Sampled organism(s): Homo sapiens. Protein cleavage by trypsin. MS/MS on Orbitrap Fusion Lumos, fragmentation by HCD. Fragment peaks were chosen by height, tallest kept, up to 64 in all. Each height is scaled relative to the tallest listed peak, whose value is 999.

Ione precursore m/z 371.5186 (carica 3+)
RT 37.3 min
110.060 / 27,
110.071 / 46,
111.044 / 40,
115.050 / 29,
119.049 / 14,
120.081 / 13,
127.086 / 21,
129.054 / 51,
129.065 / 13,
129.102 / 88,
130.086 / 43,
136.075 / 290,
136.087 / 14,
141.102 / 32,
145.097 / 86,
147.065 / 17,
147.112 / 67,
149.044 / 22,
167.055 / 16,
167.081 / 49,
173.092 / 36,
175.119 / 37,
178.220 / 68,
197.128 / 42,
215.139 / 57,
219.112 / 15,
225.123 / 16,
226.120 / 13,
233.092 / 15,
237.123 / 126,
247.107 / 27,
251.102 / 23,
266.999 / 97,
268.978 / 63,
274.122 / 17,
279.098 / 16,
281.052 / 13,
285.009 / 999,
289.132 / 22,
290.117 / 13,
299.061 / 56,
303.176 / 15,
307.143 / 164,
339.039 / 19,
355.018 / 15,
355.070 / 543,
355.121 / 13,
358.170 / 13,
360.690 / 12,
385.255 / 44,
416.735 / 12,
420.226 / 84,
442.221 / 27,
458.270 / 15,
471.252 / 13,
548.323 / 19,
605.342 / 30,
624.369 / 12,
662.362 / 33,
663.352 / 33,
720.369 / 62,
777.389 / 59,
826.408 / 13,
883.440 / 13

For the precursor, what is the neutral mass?
The calculation (m/z − 1.00728) × 3 returns 1111.534 Da.

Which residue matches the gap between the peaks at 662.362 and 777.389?
The gap equals 115.027 and corresponds to aspartate (D), which has a residue mass of 115.027.

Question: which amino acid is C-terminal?
K, lysine.

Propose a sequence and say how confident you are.
ATYDK(+114.04)LC(+57.02)K
Probability correct: 99%

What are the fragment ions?
136.075 [imm. Y], 307.143 [y2], 129.102 [y1-H2O], 145.097 [a2], 420.226 [y3], 147.112 [y1], 777.389 [y5], 130.086 [y1-NH3], 173.092 [b2], 662.362 [y4], 289.132 [y2-H2O], 290.117 [y2-NH3], 471.252 [internal DK(+114.04)L]

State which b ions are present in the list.
b2.

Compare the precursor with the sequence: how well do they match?
The error is +0.7 ppm, given a calculated m/z of 371.5183.